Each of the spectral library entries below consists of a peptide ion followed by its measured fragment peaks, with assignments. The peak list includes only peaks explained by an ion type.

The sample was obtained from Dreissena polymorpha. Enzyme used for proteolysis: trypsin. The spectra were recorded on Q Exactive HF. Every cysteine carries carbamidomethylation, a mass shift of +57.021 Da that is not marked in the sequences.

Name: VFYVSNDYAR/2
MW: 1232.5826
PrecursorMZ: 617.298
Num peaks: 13
120.081 999 imm F
136.076 832 imm Y
159.113 225 internal VS-CO
175.119 486 y1
187.108 67 internal VS
219.149 767 a2
247.144 508 b2
409.219 175 y3
410.207 42 b3
638.290 57 y5
725.321 713 y6
824.389 442 y7
987.457 521 y8
Posterior probability: 99%

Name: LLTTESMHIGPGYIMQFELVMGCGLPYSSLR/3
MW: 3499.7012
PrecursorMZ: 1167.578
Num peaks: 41
260.107 85 internal MQ
277.118 76 internal FE
288.201 39 y2
375.234 23 y3
390.203 91 internal FEL
405.177 76 internal QFE
462.267 93 y4
536.218 50 internal MQFE
625.326 25 y5
691.846 20 b13-H2O++
700.852 25 b13++
705.360 86 y6-NH3
722.383 999 y6
757.387 22 b14++
835.473 53 y7
885.447 25 a8
886.945 27 b16++
892.491 248 y8
895.430 48 b8-H2O
913.440 101 b8
960.469 65 b17++
1016.494 21 b18-NH3++
1024.983 29 b18++
1026.527 169 b9
1052.518 240 y9
1083.549 116 b10
1109.540 800 y10
1237.606 23 b12
1240.581 644 y11
1339.650 303 y12
1372.695 27 a13
1400.684 170 b13
1419.664 21 y25-H2O++
1452.729 120 y13
1513.771 217 b14
1581.774 74 y14
1644.818 115 b15
1728.820 43 y15
1729.832 63 y15 isotope
1772.865 61 b16
2048.971 23 b18
Posterior probability: 99%

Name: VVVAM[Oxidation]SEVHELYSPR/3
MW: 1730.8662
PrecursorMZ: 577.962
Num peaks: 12
136.076 999 imm Y
158.092 102 y1-NH3
171.150 755 a2
175.119 706 y1
199.143 288 b2
272.170 184 y2
380.191 345 internal HEL
522.268 223 y4
565.286 108 y9++
635.351 213 y5
764.391 285 y6
901.451 488 y7
Posterior probability: 99%